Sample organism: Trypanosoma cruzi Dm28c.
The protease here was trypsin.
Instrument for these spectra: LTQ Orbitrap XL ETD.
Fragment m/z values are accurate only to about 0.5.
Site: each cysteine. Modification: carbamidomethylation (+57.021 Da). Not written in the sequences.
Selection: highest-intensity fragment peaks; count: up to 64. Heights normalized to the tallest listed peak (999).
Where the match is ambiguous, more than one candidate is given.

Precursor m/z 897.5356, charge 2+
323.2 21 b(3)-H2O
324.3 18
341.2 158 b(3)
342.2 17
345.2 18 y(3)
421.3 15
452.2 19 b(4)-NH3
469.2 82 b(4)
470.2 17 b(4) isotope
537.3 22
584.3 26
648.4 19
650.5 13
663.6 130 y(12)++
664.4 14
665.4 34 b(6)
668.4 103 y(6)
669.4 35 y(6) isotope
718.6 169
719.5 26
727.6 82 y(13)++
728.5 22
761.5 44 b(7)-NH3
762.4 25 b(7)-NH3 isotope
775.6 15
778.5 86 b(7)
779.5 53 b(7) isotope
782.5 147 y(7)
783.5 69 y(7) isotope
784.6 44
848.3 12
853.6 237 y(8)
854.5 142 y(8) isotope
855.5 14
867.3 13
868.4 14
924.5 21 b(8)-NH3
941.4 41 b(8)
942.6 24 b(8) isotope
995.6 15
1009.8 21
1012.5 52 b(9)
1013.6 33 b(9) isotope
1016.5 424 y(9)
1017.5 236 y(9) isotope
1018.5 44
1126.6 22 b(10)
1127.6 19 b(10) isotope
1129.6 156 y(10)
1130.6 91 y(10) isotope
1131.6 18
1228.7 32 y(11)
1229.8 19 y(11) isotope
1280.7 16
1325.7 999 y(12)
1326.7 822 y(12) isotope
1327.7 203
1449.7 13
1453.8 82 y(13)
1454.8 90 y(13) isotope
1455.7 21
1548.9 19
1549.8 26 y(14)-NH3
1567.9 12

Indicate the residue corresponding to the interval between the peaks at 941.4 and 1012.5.
Here the gap is 71.1, a match for alanine (A) with its residue mass of 71.0.

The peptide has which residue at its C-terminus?
Residue: arginine (R).

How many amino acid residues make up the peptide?
Residue count: 16.

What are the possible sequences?
NLLQPVIYANPLLVAR
Confidence: near certain